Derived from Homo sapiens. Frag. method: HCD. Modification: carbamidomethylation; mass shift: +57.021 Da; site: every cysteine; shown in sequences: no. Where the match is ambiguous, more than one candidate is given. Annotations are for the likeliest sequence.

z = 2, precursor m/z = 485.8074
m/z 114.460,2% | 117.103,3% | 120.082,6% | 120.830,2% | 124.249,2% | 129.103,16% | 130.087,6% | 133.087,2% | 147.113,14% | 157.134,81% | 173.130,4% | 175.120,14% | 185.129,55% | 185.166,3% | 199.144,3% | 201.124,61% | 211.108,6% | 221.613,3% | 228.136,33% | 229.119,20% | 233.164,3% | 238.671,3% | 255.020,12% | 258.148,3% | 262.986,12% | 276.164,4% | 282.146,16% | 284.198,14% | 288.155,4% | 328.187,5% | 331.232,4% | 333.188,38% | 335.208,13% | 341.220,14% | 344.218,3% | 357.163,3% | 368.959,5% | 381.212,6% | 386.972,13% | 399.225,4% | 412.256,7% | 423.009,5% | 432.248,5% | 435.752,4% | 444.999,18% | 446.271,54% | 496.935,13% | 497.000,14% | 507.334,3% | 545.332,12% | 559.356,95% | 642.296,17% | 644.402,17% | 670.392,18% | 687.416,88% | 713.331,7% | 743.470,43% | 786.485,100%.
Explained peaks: 786.485 y7 | 559.356 y5 | 687.416 y6 | 157.134 a2 | 185.129 b2 | 446.271 y4 | 333.188 y3 | 228.136 VQ internal | 670.392 y6-17 | 284.198 b3 | 175.120 y1 | 341.220 IVQ internal | 335.208 y6-18^2+ | 412.256 b4 | 276.164 y2 | 507.334 b5-18
Candidate: AIVQLIGTR, probability 0.99
Monoisotopic mass: 969.5971 Da; Intensity explained: 61%; Bond coverage: 7 of 8; Protein: E3 ubiquitin-protein ligase SIAH1 (SIAH1, Q8IUQ4); Organism: Homo sapiens; Neutral mass: 969.600 Da; Order not shown by the fragments: A1-I2